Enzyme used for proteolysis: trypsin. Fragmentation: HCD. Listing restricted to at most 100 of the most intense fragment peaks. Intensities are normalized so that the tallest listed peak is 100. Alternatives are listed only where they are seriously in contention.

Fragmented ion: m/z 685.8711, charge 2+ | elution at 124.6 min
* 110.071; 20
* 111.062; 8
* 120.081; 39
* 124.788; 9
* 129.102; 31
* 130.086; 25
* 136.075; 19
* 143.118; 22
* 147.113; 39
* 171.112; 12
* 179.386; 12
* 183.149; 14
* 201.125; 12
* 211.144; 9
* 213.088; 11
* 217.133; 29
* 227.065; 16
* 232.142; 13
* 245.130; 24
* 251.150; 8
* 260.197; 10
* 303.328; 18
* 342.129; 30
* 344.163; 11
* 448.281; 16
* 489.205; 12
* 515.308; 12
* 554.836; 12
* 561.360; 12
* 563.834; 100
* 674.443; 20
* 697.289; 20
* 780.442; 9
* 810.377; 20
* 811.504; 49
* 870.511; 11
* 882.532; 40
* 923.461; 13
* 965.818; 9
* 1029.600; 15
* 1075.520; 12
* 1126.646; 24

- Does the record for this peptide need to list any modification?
  Yes, the peptide has acetylation on the N-terminus.

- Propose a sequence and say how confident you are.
    [Acetyl]-SDPFAHLLTSLK (99%)

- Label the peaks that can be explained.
  y10(2+) (563.834); y7 (811.504); y8 (882.532); y1 (147.113); immonium F (120.081); y1-18 (129.102); b3 (342.129); internal PF-28 (217.133); y1-17 (130.086); internal PF (245.130); y6 (674.443); b7 (810.377); b6 (697.289); immonium H (110.071); b2-18 (227.065); y4 (448.281); y9 (1029.600); b8 (923.461); y5 (561.360); y9(2+) (515.308); internal SL (201.125); internal DP (213.088); y2 (260.197); internal HL (251.150)

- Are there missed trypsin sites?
  No.

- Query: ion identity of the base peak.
  m/z 563.834 is identified as y10(2+), representing the last 10 residues (PFAHLLTSLK), charge 2+.

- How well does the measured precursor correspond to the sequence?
  +2.5 ppm, based on a calculated m/z of 685.8694.